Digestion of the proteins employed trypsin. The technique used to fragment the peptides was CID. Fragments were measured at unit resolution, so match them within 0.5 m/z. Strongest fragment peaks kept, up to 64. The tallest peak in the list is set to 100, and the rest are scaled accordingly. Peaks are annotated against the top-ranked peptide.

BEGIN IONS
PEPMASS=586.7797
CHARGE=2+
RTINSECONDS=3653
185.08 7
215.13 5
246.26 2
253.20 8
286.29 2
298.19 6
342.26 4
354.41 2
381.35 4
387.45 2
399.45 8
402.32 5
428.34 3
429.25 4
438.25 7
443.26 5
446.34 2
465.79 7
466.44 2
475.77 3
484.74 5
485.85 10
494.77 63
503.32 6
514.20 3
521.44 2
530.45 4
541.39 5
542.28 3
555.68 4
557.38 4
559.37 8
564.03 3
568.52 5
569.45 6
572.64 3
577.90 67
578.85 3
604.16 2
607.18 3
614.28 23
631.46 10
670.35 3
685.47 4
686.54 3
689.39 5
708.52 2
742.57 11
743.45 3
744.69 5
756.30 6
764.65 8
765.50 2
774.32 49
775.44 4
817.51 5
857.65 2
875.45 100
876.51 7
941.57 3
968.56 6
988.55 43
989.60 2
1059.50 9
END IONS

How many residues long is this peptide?
Its length is 10 residues.

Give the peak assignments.
y2 = 342.26, y3 = 443.26, y4 = 557.38, y5 = 614.28, y6 = 774.32, y7 = 875.45, y7++ = 438.25, y8 = 988.55, y8++ = 494.77, y9 = 1059.50, b3 = 298.19, b4 = 399.45, b5 = 559.37, b9 = 968.56, y6-H2O = 756.30, y8-H2O++ = 485.85, b4-H2O = 381.35, b5-H2O = 541.39, precursor-H2O++ = 577.90, b5-H2O M+1 = 542.28, y6 M+1 = 775.44, y7 M+1 = 876.51, y8 M+1 = 989.60

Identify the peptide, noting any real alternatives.
IAITC(cam)GNTHW (99%)